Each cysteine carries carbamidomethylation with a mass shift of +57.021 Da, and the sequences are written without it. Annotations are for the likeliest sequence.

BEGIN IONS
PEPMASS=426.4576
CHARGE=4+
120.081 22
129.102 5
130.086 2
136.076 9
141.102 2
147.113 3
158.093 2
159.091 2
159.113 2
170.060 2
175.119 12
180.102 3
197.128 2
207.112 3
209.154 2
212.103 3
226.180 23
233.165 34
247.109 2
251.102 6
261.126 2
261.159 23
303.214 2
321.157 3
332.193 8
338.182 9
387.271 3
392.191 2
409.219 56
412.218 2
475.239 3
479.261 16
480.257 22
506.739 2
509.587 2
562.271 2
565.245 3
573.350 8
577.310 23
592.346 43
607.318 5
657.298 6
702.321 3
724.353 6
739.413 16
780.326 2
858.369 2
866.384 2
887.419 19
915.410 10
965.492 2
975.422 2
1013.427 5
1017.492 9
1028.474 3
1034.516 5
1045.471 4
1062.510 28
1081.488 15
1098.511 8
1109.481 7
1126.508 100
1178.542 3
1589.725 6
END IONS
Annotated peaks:
175.119 y_1 +R
338.182 y_2 +Y
409.219 y_3 +A
480.257 y_4 +A
577.310 y_5 +P
1589.725 y_13
915.410 b_7
1126.508 b_9 +PN
158.093 y_1-NH3
321.157 y_2-NH3
392.191 y_3-NH3
1109.481 b_9-NH3
1098.511 a_9
212.103 int PN
261.126 int YP
136.076 immonium Y
Call: LMEQLVYPNPAAYR and a potassium ion in place of a proton (+37.956 Da), position not fixed by the fragments
Match probability: 90%
Also possible: none
Measured neutral mass: 1701.801 Da

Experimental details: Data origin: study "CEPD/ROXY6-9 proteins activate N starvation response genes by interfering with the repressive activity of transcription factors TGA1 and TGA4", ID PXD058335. Sample species: Arabidopsis thaliana. Enzyme used for proteolysis: trypsin. Tandem mass spectra were obtained on Q Exactive HF. These are deconvoluted peaks, so an ion of higher charge, the precursor included, can appear at its 1+ m/z.